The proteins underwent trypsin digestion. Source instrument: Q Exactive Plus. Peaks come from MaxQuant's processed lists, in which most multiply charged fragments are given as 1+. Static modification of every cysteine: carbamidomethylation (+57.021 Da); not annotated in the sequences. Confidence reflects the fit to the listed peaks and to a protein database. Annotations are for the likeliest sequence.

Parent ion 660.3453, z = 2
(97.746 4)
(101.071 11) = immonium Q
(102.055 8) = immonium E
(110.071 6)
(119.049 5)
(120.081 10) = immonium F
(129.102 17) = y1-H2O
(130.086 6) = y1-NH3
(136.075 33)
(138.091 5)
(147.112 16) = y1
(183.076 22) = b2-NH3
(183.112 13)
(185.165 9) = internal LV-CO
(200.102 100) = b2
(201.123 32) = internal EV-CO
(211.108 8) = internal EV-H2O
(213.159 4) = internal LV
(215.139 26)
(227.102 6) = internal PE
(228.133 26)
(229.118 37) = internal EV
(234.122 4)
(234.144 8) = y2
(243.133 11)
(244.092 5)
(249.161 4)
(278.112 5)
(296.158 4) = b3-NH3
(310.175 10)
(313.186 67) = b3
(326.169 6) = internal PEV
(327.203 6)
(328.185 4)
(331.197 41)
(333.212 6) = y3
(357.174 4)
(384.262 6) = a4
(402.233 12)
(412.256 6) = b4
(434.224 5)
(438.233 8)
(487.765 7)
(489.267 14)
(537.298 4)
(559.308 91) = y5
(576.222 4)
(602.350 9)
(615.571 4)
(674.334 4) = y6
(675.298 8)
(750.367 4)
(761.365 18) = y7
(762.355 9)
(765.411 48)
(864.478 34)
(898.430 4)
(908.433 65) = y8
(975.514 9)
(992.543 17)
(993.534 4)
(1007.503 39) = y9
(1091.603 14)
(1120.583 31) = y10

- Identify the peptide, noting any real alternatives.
  AQLVFSDPEVSK
How sure: almost certain, 99%

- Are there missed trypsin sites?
  Zero.

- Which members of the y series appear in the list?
  y1, y2, y3, y5, y6, y7, y8, y9 and y10.

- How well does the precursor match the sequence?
  The deviation from the calculated m/z of 660.3457 is -0.6 ppm.

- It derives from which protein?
  Glucosylceramidase (SAMN05444388_101371, A0A1M5GEM5), residues 288 to 299.